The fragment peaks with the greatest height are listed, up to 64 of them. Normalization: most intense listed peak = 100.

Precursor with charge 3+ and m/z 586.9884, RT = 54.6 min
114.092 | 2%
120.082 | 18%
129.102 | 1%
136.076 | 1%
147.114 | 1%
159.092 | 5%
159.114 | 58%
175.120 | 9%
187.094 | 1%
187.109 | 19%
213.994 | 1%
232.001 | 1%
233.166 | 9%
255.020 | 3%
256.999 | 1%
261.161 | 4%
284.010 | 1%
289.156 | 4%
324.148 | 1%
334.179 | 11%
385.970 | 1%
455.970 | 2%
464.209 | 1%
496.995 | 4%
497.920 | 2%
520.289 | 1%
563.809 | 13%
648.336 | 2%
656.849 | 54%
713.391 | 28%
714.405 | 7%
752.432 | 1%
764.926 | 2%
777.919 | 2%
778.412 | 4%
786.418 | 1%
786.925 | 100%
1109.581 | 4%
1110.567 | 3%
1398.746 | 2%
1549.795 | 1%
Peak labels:
- 120.082: immonium F
- 136.076: immonium Y
- 159.092: immonium W
- 159.114: a2
- 175.120: y1
- 187.109: b2
- 233.166: int. FL-CO
- 261.161: int. FL
- 334.179: b3
- 520.289: y8^2+
- 563.809: y9^2+
- 648.336: y10-NH3^2+
- 656.849: y10^2+
- 713.391: y11^2+
- 752.432: y6
- 777.919: y12-H2O^2+
- 778.412: y12-NH3^2+
- 786.925: y12^2+
- 1109.581: y9-NH3
Proposed peptide: SVFLWSMRSYTLIR 99%
PTMs: none
Precursor error: +8.3 ppm
Protein: WD repeat and SOCS box-containing protein 2 (WSB2, Q9NYS7)

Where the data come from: Taxonomy: Homo sapiens. The digesting enzyme was trypsin. MS2 fragmentation method: HCD.